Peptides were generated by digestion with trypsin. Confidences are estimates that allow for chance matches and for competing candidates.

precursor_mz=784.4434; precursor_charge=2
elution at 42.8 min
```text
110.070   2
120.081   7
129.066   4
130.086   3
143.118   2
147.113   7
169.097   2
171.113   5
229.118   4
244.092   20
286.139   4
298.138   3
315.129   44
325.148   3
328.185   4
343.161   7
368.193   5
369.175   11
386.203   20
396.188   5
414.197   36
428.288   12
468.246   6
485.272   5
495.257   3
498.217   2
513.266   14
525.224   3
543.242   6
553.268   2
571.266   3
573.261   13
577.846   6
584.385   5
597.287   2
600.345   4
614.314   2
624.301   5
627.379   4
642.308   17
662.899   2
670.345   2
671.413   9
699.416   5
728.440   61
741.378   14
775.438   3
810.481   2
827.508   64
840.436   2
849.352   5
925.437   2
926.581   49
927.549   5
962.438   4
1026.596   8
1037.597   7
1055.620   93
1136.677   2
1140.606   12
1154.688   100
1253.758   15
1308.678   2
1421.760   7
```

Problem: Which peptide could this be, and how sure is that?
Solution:
  GADAVVEVVGSRPALK (99%)

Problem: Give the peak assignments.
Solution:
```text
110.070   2 ?
120.081   7 ?
129.066   4 b2
130.086   3 y1-NH3
143.118   2 int. AV-CO
147.113   7 y1
169.097   2 int. PA
171.113   5 int. AV
229.118   4 int. VE
244.092   20 b3
286.139   4 int. DAV
298.138   3 ?
315.129   44 b4
325.148   3 ?
328.185   4 int. VVE
343.161   7 ?
368.193   5 ?
369.175   11 ?
386.203   20 a5
396.188   5 b5-H2O
414.197   36 b5
428.288   12 y4
468.246   6 ?
485.272   5 a6
495.257   3 b6-H2O
498.217   2 ?
513.266   14 b6
525.224   3 ?
543.242   6 ?
553.268   2 ?
571.266   3 ?
573.261   13 ?
577.846   6 y11++
584.385   5 y5
597.287   2 ?
600.345   4 ?
614.314   2 a7
624.301   5 b7-H2O
627.379   4 y12++
642.308   17 b7
662.899   2 y13++
670.345   2 ?
671.413   9 y6
699.416   5 ?
728.440   61 y7
741.378   14 b8
775.438   3 p-H2O++
810.481   2 y8-NH3
827.508   64 y8
840.436   2 b9
849.352   5 ?
925.437   2 ?
926.581   49 y9
927.549   5 ?
962.438   4 ?
1026.596   8 ?
1037.597   7 y10-H2O
1055.620   93 y10
1136.677   2 y11-H2O
1140.606   12 b12
1154.688   100 y11
1253.758   15 y12
1308.678   2 b14
1421.760   7 b15
```
Another precursor seems to contribute: HYNEGTFLFTSESVGEGHPDK/3 at m/z 784.36, with y5 553.268, b7 849.352, y9 925.437, b8 962.438